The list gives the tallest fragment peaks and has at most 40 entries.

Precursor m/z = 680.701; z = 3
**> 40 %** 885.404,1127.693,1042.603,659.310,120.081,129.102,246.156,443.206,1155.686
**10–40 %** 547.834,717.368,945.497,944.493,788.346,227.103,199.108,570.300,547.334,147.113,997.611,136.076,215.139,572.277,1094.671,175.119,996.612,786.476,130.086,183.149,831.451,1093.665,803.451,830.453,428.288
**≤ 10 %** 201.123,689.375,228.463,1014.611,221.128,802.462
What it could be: {"FTSLRPLLGGIPESGGPDAR": 0.90}
Theoretical neutral mass: 2039.0800 Da
Intensity explained: 61%
Backbone bonds with an ion: 7 of 19
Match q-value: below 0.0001
From protein: Nurim (NRM, Q8IXM6)
Position in protein: 28-47
Organism: Homo sapiens
Observed mass: 2039.081 Da
Order not fixed by the main ion series: F1-G10, G15-D18
Fragment matches: immonium F (120.081); y1 (175.119); internal-PE-CO (199.108); internal-SL (201.123); a2 (221.128); internal-PE (227.103); y2 (246.156); y9^2 (443.206); y6 (572.277); y7 (659.310); y8 (788.346); b17-H2O^2 (831.451); y9 (885.404); a10 (1014.611); b10 (1042.603); a11 (1127.693); b11 (1155.686)
Probably co-isolated: RSSPAAFINPPIGTVTPALK (3+), giving y1 (147.113); y4 (428.288); b6 (570.300); b7 (717.368); b8 (830.453); b9 (944.493); y10 (996.612); y11 (1093.665)

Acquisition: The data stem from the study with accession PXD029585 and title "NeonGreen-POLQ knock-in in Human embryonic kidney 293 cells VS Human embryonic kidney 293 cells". Species of origin: Homo sapiens. Recorded for this sample: strain: HEK-293T; material: nuclear extract; extract: mNeonGreen-Trap immunoprecipitation. Peptides were produced with trypsin as the protease. For these measurements the instrument was Orbitrap Exploris 480 and fragmentation was done by HCD.